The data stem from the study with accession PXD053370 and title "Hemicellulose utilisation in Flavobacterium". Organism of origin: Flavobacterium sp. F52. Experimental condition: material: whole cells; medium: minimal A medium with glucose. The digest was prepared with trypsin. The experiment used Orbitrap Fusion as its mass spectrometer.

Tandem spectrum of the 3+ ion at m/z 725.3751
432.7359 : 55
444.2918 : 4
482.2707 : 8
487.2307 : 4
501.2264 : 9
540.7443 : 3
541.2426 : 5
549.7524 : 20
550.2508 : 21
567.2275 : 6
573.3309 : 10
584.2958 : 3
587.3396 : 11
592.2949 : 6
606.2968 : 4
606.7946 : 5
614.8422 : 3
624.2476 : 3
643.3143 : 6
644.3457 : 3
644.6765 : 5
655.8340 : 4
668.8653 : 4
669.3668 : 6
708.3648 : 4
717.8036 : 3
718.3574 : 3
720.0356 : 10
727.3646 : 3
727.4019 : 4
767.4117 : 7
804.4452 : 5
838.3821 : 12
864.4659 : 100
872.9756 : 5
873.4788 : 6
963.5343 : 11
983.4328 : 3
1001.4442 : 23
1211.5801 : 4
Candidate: NEWHGTIYPIVPGHEIVGR, 99%
Molecular formula: C100H148N28O27
Intensity explained: 88%
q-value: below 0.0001
Observed mass: 2173.103 Da
Stretches of unproven order: N1-E2, T6-I7, G13-H14, I16-R19
Peak annotations: y4 (444.2918) | y5 +E (573.3309) | y7 +GH (767.4117) | y8 +P (864.4659) | y8 2+ (432.7359) | y9 +V (963.5343) | y9 2+ (482.2707) | y11 2+ +PI (587.3396) | y12 2+ +Y (668.8653) | y15 2+ +GTI (804.4452) | y16 2+ +H (872.9756) | y17 3+ +W (644.3457) | b4 (567.2275) | b5 +G (624.2476) | b7 +TI (838.3821) | b8 +Y (1001.4442) | b8 2+ (501.2264) | b9 2+ +P (549.7524) | b10 +I (1211.5801) | b10 2+ (606.2968) | b11 2+ +V (655.8340) | b8-H2O (983.4328) | b9-H2O 2+ (540.7443) | b9-NH3 2+ (541.2426) | b9 2+ isotope (550.2508) | b10 2+ isotope (606.7946) | y17 3+ isotope (644.6765) | y12 2+ isotope (669.3668) | y16 2+ isotope (873.4788)